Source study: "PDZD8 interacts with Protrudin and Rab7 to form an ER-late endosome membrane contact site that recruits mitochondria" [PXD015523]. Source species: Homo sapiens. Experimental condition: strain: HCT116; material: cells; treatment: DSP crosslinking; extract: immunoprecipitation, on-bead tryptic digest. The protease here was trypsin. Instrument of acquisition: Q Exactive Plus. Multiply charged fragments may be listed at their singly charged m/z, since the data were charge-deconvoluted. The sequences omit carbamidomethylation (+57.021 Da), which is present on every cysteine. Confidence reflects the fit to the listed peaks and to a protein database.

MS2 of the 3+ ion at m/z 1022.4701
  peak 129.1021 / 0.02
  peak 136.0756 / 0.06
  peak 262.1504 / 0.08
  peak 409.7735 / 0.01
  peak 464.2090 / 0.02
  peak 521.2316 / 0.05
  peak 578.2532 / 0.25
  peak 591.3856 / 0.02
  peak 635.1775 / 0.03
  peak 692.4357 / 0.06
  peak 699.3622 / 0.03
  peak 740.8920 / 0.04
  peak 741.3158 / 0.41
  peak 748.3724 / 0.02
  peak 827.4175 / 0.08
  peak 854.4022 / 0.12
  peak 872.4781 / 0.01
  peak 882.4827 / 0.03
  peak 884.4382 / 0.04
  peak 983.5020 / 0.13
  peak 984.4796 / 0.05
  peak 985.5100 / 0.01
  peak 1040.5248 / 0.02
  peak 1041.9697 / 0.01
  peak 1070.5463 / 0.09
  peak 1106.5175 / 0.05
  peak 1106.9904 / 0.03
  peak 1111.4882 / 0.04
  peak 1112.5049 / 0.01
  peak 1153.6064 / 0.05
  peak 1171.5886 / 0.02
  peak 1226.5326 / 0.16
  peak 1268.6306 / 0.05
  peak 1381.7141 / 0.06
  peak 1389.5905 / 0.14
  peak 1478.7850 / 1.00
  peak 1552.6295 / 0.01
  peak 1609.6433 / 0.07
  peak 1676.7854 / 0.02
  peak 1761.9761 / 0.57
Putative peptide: KAALDEAQGVGLDSTGYYDQEIYGGSDSR
Confidence: very strong
Calculated mass: 3064.3898 Da
Mass error: -0.4 ppm
Explained intensity: 48%
Precursor neutral mass: 3064.388 Da
Peak labels:
  peak 129.1021 / 0.02 = unknown
  peak 136.0756 / 0.06 = imm. Y
  peak 262.1504 / 0.08 = y_2
  peak 409.7735 / 0.01 = unknown
  peak 464.2090 / 0.02 = y_4
  peak 521.2316 / 0.05 = y_5
  peak 578.2532 / 0.25 = y_6
  peak 591.3856 / 0.02 = unknown
  peak 635.1775 / 0.03 = unknown
  peak 692.4357 / 0.06 = unknown
  peak 699.3622 / 0.03 = b_7
  peak 740.8920 / 0.04 = unknown
  peak 741.3158 / 0.41 = y_7
  peak 748.3724 / 0.02 = b_16-H2O++
  peak 827.4175 / 0.08 = b_8
  peak 854.4022 / 0.12 = y_8
  peak 872.4781 / 0.01 = unknown
  peak 882.4827 / 0.03 = unknown
  peak 884.4382 / 0.04 = b_9
  peak 983.5020 / 0.13 = b_10
  peak 984.4796 / 0.05 = unknown
  peak 985.5100 / 0.01 = unknown
  peak 1040.5248 / 0.02 = b_11
  peak 1041.9697 / 0.01 = b_20++
  peak 1070.5463 / 0.09 = unknown
  peak 1106.5175 / 0.05 = b_21++
  peak 1106.9904 / 0.03 = unknown
  peak 1111.4882 / 0.04 = y_10
  peak 1112.5049 / 0.01 = unknown
  peak 1153.6064 / 0.05 = b_12
  peak 1171.5886 / 0.02 = unknown
  peak 1226.5326 / 0.16 = y_11
  peak 1268.6306 / 0.05 = b_13
  peak 1381.7141 / 0.06 = unknown
  peak 1389.5905 / 0.14 = y_12
  peak 1478.7850 / 1.00 = unknown
  peak 1552.6295 / 0.01 = y_13
  peak 1609.6433 / 0.07 = y_14
  peak 1676.7854 / 0.02 = b_17
  peak 1761.9761 / 0.57 = unknown